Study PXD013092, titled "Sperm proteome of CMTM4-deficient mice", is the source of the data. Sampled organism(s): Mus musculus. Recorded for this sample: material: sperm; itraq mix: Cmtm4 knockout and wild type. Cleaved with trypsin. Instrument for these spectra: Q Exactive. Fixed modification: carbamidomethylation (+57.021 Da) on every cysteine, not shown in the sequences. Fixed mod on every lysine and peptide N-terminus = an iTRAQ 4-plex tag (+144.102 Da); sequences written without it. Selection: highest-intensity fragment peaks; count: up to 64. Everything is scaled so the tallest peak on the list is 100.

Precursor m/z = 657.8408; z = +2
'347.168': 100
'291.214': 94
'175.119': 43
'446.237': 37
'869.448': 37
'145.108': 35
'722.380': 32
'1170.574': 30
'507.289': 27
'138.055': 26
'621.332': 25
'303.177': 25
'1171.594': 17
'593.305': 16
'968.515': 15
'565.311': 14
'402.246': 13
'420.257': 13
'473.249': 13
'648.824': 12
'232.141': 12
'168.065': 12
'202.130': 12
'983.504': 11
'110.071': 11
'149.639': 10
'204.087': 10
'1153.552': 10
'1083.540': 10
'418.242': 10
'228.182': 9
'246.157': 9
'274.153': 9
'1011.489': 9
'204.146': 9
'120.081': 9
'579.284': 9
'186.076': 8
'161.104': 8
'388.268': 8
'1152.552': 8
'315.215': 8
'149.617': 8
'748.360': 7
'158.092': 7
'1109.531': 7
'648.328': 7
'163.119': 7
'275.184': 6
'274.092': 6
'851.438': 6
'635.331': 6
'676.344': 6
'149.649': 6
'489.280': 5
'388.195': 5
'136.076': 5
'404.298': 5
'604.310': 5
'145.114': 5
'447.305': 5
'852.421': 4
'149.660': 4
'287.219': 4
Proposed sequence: SDVFTNSEK (99%)
Modified residues: only the fixed ones
Intensity explained: 56%
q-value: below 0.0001
From protein: Exocyst complex component 5 (Exoc5, Q3TPX4)
Taxon: Mus musculus
Observed mass: 1313.667 Da
Order not fixed by the main ion series: none
Peak labels:
347.168  b2
291.214  y1
446.237  b3
869.448  y6
145.108  intact tag
722.380  y5
507.289  y3
621.332  y4
593.305  b4
968.515  y7
565.311  a4
402.246  y2-H2O
420.257  y2
232.141  b1
1083.540  y8
418.242  a3
204.146  a1
120.081  immonium F
851.438  y6-H2O
676.344  b5-H2O
489.280  y3-H2O
604.310  y4-NH3
852.421  y6-NH3